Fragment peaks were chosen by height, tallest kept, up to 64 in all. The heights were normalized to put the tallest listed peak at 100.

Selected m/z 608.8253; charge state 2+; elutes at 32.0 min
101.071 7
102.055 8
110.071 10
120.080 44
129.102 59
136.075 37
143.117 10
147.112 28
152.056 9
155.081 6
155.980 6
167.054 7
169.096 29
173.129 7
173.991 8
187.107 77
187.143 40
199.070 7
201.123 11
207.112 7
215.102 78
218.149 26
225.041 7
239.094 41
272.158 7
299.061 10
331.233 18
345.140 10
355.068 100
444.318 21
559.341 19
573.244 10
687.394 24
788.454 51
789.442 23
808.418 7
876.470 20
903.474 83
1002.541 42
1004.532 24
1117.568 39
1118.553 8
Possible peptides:
* VDVDTQDLLAK [0.99]
Mods: none; Calculated mass: 1215.6347 Da; Precursor error: +1.1 ppm; Bonds covered: 10 of 10; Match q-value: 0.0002; Organism: Vibrio cholerae; Residues whose order the peaks leave open: none
Peak annotations: immonium Q (101.071); y1-H2O (129.102); y1 (147.112); a2 (187.107); y2-NH3 (201.123); b2 (215.102); y2 (218.149); y3 (331.233); DTQ internal (345.140); y4 (444.318); y5 (559.341); y6 (687.394); y7 (788.454); y8 (903.474); y9 (1002.541); y10 (1117.568)

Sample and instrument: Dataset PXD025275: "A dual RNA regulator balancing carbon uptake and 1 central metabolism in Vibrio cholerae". organism=Vibrio cholerae O1 biovar El Tor str. N16961. Sample conditions: material: cell lysate immunoprecipitate; genotype: wild type with SPA-tagged vcdP over-expression plasmid; treatment: anti-FLAG pull-down; medium: LB; time: mid-log phase. Peptides were generated by digestion with trypsin. MS instrument: Q Exactive Plus | fragmentation: HCD.